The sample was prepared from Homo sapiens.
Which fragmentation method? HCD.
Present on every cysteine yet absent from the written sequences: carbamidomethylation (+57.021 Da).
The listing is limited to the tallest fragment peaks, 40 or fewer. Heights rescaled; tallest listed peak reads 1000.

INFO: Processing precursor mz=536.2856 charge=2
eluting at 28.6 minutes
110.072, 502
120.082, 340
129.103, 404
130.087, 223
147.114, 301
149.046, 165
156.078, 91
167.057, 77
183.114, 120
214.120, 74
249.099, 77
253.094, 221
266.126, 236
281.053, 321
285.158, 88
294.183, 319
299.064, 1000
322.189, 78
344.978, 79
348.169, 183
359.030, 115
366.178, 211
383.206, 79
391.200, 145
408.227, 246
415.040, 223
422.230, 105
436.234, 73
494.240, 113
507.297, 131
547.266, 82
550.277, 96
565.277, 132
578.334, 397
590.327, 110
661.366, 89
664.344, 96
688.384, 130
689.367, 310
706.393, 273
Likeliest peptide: LDHQAVNFK
How sure: 99%
Mods: none
Calculated monoisotopic mass: 1070.5509 Da
Share of listed intensity explained: 65%
Bond coverage: 7 of 8
From protein: Paired amphipathic helix protein Sin3b (SIN3B, O75182)
Residues: 604-612
Order taken from the database: L1-D2
Marked peaks:
imm. H	110.07
imm. F	120.08
y1-H2O	129.10
y1-NH3	130.09
y1	147.11
internal VN	214.12
internal DH	253.09
internal HQ	266.13
internal AVN	285.16
y2	294.18
b3-H2O	348.17
b3	366.18
y3-NH3	391.20
y3	408.23
y7 2+	422.23
internal HQAV	436.23
b4	494.24
y4	507.30
b5-H2O	547.27
b5	565.28
y5	578.33
b6	664.34
y6-NH3	689.37
y6	706.39